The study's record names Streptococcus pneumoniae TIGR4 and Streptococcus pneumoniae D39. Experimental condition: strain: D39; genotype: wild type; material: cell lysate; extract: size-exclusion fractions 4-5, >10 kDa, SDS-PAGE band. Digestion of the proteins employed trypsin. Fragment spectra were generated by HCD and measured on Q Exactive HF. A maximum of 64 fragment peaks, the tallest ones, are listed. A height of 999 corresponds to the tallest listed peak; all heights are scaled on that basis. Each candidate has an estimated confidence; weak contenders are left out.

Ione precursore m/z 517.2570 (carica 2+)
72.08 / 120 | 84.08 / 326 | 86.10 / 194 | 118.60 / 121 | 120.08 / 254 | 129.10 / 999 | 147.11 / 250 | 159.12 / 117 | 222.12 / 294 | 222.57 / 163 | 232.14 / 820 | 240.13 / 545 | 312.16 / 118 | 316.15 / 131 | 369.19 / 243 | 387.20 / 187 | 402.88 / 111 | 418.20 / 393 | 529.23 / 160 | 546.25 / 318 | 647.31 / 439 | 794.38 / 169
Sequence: (pyro)-QKFTQADGR (almost certain)
Modified residues: cyclisation to pyroglutamate on the N-terminus
Calculated monoisotopic mass: 1032.4989 Da
Protein match: Large ribosomal subunit protein bL31B (rpmE2, Q04K26)
Position in protein: 61-69
Protein's organism: Streptococcus pneumoniae
Order not shown by the fragments: Q1-K2, A6-D7, G8-R9
Labelled peaks:
232.14: y2
418.20: y4
546.25: y5
647.31: y6
794.38: y7
240.13: b2
387.20: b3
529.23: y5-17
222.12: b2-18
369.19: b3-18
84.08: imm(K-17)
120.08: imm(F)